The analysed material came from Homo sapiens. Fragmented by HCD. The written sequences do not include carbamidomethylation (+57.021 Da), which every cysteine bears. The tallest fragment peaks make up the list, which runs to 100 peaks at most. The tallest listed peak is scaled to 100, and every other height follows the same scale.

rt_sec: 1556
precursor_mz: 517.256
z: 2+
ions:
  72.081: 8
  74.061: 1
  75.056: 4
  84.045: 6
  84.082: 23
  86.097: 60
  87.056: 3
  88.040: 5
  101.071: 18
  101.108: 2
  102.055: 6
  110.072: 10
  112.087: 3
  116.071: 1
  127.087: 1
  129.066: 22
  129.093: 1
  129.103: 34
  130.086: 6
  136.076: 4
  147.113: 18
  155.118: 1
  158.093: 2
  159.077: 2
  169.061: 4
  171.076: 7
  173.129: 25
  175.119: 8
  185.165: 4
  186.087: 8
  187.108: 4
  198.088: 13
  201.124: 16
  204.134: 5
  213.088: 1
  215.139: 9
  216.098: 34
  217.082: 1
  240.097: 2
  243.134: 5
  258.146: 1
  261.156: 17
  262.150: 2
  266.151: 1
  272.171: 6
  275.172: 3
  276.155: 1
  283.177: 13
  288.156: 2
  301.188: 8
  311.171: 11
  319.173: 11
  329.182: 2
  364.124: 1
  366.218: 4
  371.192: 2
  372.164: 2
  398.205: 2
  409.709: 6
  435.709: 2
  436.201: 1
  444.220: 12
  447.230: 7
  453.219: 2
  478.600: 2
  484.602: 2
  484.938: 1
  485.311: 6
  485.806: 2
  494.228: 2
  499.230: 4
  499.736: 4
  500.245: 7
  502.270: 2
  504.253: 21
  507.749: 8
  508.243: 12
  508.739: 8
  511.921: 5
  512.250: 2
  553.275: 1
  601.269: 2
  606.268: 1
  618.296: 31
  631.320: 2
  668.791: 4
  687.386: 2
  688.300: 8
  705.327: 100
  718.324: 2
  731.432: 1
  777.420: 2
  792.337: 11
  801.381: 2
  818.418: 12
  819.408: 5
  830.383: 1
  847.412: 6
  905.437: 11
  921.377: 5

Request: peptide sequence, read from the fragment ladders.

For the precursor at m/z 517.256 in charge state 2+, the neutral mass is 1032.497 Da.

y series, read from the C-terminus, starting from water plus a proton (19.018):
y1 175.119: +156.101 = R
y2 262.150: +87.031 = S
y3 319.173: +57.023 = G
y4 447.230: +128.057 = Q
y5 504.253: +57.023 = G
y6 618.296: +114.043 = N
y7 705.327: +87.031 = S
y8 818.418: +113.091 = L/I
y9 905.437: +87.019 = S
From the last y ion to the intact peptide (MH+): 128.07 = a gap (could be Q, or A + G, in either order)

b ions, from the N-terminus, starting at a proton (1.007):
b 129.066: +128.059 = a gap (could be Q, or A + G, in either order)
b 216.098: +87.032 = S
b 329.182: +113.084 = L/I

The steps fix [gap 128.059]SLSNGQGSR, where a mass stands for residues that they leave open. Mass does not tell L from I, so L stands for either.

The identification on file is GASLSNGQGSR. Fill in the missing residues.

Gap 128.059 -> GA (128.059)
Peptide mass: 1032.495 Da (calculated).

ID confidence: 99%
Marked peaks: 84.05 immonium Q-17; 86.10 immonium L/I; 87.06 immonium N; 101.07 a2; 112.09 immonium R-17; 129.07 b2; 158.09 y1-17; 159.08 AS internal; 173.13 SL-28 internal; 175.12 y1; 186.09 GQ internal; 198.09 b3-18; 201.12 SL internal; 216.10 b3; 262.15 y2; 288.16 SLS internal; 301.19 a4; 311.17 b4-18; 319.17 y3; 329.18 b4; 398.21 b5-18; 409.71 y8^2; 444.22 y9-18^2; 447.23 y4; 504.25 y5; 508.24 precursor-18^2; 508.74 precursor-17^2; 512.25 b6-18; 601.27 y6-17; 618.30 y6; 688.30 y7-17; 705.33 y7; 801.38 y8-17; 818.42 y8; 905.44 y9